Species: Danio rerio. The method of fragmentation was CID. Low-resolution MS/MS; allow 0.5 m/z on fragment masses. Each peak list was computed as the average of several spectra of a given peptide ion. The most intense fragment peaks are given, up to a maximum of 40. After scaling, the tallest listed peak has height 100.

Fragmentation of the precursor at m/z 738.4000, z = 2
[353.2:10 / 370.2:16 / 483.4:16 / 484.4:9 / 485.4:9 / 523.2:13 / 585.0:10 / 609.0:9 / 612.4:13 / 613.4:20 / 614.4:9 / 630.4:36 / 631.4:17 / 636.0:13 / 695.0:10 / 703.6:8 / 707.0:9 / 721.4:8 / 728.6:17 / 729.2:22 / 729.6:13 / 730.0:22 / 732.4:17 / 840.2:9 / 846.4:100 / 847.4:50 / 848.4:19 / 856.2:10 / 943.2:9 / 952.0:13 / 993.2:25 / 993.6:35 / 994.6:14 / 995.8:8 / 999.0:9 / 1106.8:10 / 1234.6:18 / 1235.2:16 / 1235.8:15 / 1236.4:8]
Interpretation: IQQLFPLLNM(+15.99)DK
Reliability: near certain
Close rivals: none
Calculated mass: 1474.7854 Da; Stretches of unproven order: I1-Q2, P6-L8, N9-K12
What each peak is: b3-NH3 at 353.2; b3 at 370.2; b4 at 483.4; y4 at 523.2; b5-H2O at 612.4; b5-NH3 at 613.4; b5-NH3 isotope at 614.4; b5 at 630.4; b5 isotope at 631.4; precursor-H2O^2+ at 729.2; y6-NH3 at 732.4; y7 at 846.4; y7 isotope at 847.4; y8 at 993.6; y8 isotope at 994.6; y9 at 1106.8; y10 at 1234.6